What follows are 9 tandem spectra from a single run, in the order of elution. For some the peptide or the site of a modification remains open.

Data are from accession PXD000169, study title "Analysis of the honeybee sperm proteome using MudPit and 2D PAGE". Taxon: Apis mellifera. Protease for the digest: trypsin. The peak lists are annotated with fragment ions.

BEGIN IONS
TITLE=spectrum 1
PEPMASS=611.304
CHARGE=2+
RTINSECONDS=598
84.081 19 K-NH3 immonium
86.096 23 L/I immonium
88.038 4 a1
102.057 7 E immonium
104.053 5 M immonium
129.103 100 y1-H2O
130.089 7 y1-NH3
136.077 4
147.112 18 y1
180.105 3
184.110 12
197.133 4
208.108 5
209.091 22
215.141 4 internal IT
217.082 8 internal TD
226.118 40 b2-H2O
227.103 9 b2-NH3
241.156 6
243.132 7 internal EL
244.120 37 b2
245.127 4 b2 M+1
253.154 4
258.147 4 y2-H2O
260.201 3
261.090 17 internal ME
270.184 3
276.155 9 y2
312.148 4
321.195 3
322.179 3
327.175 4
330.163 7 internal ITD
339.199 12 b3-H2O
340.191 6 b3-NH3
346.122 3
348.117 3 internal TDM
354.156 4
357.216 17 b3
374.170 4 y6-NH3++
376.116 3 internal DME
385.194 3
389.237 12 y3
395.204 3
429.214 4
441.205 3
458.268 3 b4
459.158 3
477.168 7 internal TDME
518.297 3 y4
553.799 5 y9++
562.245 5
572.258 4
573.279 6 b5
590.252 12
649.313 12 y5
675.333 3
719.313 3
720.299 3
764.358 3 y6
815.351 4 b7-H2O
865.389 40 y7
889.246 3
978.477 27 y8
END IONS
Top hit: DKITDMELEK
Match confidence: 99%
Matched intensity: 79%; Source protein: Uncharacterized protein LOC726347 (LOC726347, A0A7M7MY95); Protein's organism: Apis mellifera; Observed mass: 1220.593 Da; Order not shown by the fragments: none

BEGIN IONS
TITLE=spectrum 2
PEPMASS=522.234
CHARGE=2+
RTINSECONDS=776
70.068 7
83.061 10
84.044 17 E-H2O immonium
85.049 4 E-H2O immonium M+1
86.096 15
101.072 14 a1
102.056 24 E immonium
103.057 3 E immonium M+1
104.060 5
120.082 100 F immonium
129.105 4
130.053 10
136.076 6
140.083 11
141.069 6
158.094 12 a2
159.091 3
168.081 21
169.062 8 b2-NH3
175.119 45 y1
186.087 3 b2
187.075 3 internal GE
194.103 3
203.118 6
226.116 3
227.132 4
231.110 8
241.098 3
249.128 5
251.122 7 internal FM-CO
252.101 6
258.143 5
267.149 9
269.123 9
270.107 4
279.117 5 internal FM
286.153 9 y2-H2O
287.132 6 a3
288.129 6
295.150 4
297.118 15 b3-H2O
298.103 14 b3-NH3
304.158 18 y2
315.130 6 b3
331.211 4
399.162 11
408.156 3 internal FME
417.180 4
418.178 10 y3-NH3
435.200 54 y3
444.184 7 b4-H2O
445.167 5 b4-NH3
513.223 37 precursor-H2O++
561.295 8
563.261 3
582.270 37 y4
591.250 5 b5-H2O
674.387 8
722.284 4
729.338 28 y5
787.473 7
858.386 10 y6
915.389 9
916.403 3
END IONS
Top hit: QGEFFMER
Match confidence: 99%
Matched intensity: 68%; Source protein: Succinate dehydrogenase [ubiquinone] flavoprotein subunit, mitochondrial (408734, A0A7M7M0E1); Protein's organism: Apis mellifera; Observed mass: 1042.453 Da; Order not shown by the fragments: Q1-G2

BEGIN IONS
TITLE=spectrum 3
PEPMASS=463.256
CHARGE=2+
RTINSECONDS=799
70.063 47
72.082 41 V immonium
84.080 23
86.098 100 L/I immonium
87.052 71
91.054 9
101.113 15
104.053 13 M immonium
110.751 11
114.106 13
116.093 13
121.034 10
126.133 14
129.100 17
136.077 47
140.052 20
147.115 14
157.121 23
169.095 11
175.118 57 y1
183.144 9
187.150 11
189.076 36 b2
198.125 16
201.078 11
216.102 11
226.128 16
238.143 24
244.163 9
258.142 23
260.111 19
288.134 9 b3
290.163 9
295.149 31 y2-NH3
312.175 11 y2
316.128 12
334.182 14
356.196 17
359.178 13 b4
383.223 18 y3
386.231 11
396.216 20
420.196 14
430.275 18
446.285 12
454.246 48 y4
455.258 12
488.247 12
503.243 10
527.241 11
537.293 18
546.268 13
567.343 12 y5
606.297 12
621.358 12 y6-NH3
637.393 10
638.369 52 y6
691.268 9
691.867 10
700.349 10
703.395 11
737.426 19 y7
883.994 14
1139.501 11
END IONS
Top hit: MGVAIAAHR
Match confidence: 99%
Matched intensity: 37%; Source protein: Uncharacterized protein LOC102654799 (LOC102654799, A0A7M7MWM1); Protein's organism: Apis mellifera; Observed mass: 924.497 Da; Order not shown by the fragments: M1-G2

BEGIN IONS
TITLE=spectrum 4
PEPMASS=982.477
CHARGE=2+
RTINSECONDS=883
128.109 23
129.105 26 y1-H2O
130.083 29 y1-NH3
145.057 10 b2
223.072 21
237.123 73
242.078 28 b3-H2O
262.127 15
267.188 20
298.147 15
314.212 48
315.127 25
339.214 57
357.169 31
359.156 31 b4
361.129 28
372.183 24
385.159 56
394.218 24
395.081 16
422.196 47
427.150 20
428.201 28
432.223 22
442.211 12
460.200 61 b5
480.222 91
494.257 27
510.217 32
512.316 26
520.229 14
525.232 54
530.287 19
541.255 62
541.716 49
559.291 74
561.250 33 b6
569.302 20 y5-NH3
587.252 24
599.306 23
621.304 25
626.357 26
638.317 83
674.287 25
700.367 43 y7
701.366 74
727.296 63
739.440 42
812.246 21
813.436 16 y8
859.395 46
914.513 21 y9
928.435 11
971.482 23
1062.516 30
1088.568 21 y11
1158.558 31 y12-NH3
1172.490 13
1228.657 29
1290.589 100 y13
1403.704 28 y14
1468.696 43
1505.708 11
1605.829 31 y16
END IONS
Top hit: GSDVTTIDSSSTIGGPNIDK
Match confidence: 90%
Matched intensity: 24%; Source protein: Dihydrolipoyl dehydrogenase (LOC102655391, A0A7M7MTH1); Protein's organism: Apis mellifera; Observed mass: 1962.939 Da; Order not shown by the fragments: G1-S2, D3-V4, D8-S9, G14-K20

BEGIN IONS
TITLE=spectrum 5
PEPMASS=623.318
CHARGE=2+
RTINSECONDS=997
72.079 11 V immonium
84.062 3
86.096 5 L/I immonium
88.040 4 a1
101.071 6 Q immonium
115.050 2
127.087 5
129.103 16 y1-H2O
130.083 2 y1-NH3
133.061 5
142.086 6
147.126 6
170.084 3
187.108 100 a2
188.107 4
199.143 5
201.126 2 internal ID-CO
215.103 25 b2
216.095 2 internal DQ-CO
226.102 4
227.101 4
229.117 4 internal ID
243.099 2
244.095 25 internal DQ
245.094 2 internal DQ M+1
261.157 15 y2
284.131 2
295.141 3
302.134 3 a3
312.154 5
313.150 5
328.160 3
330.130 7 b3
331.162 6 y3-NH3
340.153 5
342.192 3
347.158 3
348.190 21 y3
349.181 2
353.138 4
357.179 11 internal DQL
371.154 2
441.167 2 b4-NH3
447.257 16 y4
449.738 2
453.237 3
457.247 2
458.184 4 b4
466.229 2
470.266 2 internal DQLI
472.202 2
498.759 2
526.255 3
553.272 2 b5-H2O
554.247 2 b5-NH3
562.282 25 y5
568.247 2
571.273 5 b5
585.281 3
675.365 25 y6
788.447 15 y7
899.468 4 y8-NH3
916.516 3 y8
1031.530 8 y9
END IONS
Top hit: DVDQLIDVSNK
Match confidence: 99%
Matched intensity: 79%; Source protein: Uncharacterized protein LOC102655436 (LOC102655436, A0A7M7MSH4); Protein's organism: Apis mellifera; Observed mass: 1244.621 Da; Order not shown by the fragments: D1-V2, N10-K11

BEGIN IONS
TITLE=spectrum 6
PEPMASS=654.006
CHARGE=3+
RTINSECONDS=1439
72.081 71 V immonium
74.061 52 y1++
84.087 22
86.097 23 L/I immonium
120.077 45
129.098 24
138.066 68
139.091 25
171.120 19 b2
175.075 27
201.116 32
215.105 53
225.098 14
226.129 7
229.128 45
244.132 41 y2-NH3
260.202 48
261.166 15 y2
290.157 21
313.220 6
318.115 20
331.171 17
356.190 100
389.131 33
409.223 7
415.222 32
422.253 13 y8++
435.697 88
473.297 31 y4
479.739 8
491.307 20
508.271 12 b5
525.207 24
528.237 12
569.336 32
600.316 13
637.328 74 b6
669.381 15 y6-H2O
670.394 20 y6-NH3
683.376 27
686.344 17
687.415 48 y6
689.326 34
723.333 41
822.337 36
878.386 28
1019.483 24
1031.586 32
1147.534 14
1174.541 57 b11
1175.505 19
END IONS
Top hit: LGIHSEMFSDGVVDLVNK
Match confidence: 80%
Observed mass: 1958.996 Da

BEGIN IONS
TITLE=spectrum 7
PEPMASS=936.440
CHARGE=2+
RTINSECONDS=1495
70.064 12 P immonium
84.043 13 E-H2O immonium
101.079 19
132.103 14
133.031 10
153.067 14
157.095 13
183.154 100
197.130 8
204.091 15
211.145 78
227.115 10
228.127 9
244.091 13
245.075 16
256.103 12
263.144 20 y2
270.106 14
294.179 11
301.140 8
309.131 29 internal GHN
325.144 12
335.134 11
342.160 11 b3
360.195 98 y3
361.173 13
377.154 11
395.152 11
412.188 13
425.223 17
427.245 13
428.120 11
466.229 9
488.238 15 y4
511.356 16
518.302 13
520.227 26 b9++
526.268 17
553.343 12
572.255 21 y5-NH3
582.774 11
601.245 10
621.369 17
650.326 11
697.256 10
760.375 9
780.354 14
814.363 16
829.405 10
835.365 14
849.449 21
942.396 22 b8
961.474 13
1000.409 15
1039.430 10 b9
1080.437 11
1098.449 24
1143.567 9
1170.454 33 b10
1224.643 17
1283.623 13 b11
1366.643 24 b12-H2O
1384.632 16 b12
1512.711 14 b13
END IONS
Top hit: FGHNELDEPMLTQPLM
Match confidence: 99%
Matched intensity: 33%; Source protein: 2-oxoglutarate dehydrogenase, mitochondrial (LOC413768, A0A7M7MNB4); Protein's organism: Apis mellifera; Observed mass: 1870.865 Da; Order not shown by the fragments: F1-H3, N4-E8, L15-M16

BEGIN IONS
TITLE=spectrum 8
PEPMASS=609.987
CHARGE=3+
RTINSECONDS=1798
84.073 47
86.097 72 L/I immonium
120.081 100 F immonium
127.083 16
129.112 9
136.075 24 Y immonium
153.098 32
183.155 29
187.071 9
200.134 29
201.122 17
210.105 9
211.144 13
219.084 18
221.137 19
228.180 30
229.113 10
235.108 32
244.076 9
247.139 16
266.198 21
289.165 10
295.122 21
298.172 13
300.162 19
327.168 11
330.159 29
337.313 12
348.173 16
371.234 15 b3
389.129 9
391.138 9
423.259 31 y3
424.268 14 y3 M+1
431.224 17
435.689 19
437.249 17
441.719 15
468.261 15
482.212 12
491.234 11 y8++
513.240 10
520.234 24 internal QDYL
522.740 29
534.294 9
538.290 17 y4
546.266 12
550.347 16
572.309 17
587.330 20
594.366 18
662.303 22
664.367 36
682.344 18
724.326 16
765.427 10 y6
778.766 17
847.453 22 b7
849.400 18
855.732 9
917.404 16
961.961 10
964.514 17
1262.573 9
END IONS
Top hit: KEIESLFDTVQDYLK
Match confidence: 60%
Observed mass: 1826.939 Da

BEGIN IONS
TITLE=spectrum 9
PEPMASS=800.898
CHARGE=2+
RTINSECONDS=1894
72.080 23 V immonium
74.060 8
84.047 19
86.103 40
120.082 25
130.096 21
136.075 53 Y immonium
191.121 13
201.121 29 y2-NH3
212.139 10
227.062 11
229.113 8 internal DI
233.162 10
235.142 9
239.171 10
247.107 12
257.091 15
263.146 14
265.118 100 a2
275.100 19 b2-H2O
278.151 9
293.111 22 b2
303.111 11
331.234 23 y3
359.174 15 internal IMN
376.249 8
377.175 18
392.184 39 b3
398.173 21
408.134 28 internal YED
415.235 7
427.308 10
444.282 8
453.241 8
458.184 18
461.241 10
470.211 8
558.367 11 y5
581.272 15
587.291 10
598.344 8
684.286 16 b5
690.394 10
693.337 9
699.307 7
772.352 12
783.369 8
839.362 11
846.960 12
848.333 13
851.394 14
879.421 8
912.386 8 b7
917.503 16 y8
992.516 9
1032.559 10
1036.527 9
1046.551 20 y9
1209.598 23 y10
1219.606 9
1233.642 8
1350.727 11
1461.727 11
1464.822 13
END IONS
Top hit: EYVYEDIMNLIAK
Match confidence: 99%
Matched intensity: 44%; Source protein: Citrate synthase (410059, A0A7M7R5Z7); Protein's organism: Apis mellifera; Observed mass: 1599.781 Da; Order not shown by the fragments: E1-Y2, D6-I7, N9-L10, I11-K13